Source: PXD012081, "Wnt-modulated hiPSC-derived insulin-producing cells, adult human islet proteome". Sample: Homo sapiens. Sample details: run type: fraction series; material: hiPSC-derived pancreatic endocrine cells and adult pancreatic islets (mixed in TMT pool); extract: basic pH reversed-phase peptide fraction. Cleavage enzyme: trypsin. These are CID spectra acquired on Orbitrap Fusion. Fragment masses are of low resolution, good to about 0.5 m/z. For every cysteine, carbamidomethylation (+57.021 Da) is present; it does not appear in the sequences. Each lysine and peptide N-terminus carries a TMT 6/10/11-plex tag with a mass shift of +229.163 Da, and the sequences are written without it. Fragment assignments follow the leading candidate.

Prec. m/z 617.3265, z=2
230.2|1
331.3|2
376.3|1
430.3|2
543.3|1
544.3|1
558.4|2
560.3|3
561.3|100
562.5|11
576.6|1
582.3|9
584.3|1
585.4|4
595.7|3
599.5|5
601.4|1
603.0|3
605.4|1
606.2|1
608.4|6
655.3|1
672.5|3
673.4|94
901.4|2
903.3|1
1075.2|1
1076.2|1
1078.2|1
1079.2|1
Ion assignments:
561.3  y5
430.3  b2 +TV
558.4  b3 +Q
673.4  b4 +D
608.4  precursor-H2O++
562.5  y5 M+1
Top candidate: TVQDPMTGR [99%]
Modifications: only the fixed ones; Elemental formula: C48[13C]4H89N14[15N]O17S; Share of listed intensity explained: 81%; Cleavages seen: 3 of 8; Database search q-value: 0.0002; Protein: Ribosome biogenesis protein BOP1 (BOP1, Q14137); Position in protein: 184-192; Neutral mass: 1232.638 Da; Order not fixed by the main ion series: T1-V2, P5-R9